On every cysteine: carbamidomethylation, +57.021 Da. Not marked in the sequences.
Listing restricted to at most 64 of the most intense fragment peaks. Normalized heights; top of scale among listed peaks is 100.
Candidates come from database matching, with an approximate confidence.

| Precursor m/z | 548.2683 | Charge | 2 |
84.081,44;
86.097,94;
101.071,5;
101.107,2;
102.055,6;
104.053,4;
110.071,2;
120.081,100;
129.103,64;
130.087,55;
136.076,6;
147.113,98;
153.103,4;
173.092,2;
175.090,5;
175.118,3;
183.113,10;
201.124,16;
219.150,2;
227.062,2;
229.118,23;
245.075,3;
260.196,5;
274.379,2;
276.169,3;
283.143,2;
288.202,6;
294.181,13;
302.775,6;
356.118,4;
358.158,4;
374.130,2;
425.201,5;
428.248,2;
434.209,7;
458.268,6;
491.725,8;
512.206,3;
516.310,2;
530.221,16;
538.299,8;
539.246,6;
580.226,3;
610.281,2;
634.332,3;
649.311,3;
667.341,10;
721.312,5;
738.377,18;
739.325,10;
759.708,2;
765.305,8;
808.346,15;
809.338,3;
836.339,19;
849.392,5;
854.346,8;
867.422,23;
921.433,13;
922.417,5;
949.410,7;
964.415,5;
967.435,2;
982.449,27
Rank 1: LDEAEANALK and a sodium ion in place of a proton (+21.982 Da), position not fixed by the fragments
How sure: 0.90
Observed mass: 1094.522 Da
Peak identities:
147.113,y1
260.196,y2
516.310,y5
667.341,y6
738.377,y7
867.422,y8
434.209,y8^2+
982.449,y9
491.725,y9^2+
229.118,b2
358.158,b3
580.226,b5
765.305,b7
836.339,b8
949.410,b9
129.103,y1-18
130.087,y1-17
428.248,y4-17
849.392,y8-18
425.201,y8-18^2+
201.124,a2
808.346,a8
921.433,a9
245.075,int. DE
84.081,Imm-K-17
86.097,Imm-L/I
101.107,Imm-K
102.055,Imm-E

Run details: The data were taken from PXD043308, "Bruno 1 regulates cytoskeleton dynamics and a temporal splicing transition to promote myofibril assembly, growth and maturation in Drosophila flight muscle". The biological material was derived from Drosophila melanogaster. Sample conditions: material: flight muscle. The peptides result from digestion with trypsin. MS2 spectra: HCD, acquired on Q Exactive HF.